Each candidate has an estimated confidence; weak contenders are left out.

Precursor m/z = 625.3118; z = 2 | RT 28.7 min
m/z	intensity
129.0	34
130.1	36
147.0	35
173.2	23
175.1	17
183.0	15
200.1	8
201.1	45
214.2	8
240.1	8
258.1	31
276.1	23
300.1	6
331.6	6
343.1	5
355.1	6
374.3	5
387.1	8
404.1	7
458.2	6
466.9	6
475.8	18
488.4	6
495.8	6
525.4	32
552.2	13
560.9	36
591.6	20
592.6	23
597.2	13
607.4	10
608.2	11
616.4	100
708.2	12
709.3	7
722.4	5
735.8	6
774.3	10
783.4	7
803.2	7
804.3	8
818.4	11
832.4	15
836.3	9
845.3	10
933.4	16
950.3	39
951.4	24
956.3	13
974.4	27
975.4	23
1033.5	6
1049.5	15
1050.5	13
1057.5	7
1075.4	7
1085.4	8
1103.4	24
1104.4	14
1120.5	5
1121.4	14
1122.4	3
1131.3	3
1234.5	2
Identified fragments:
y1 147.0
y2 276.1
y4 552.2
y5 708.2
y6 836.3
y7 950.3
y7++ 475.8
y8 1049.5
y8++ 525.4
y9 1120.5
y9++ 560.9
b2 201.1
b3 300.1
b7 845.3
b8 974.4
b9 1103.4
y1-H2O 129.0
y1-NH3 130.1
y2-H2O 258.1
y3-H2O 387.1
y6-H2O 818.4
y7-NH3 933.4
b2-H2O 183.0
b8-H2O 956.3
b9-H2O 1085.4
a2 173.2
a9 1075.4
prec-H2O++ 616.4
y5 isotope 709.3
y7 isotope 951.4
y8 isotope 1050.5
b9 isotope 1104.4
Proposed peptide: EAVNQRFEEK
P(correct): 0.99
Modified residues: none; Elemental formula: C53H84N16O19; Error: -0.7 ppm; Bonds covered: 9 of 9; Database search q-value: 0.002; Order not shown by the fragments: none

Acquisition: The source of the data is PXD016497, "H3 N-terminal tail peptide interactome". Organism(s): Xenopus laevis. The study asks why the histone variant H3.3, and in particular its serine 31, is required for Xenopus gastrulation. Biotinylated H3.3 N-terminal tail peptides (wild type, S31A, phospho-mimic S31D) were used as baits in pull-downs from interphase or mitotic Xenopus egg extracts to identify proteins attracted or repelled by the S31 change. Recorded for this sample: material: egg extract; extract: biotinylated H3.3 N-terminal tail peptide pull-down, streptavidin beads. Proteins were proteolysed with trypsin. The mass spectrometer used was Orbitrap Fusion, with HCD as the fragmentation method. Fragment tolerance: 0.5 m/z.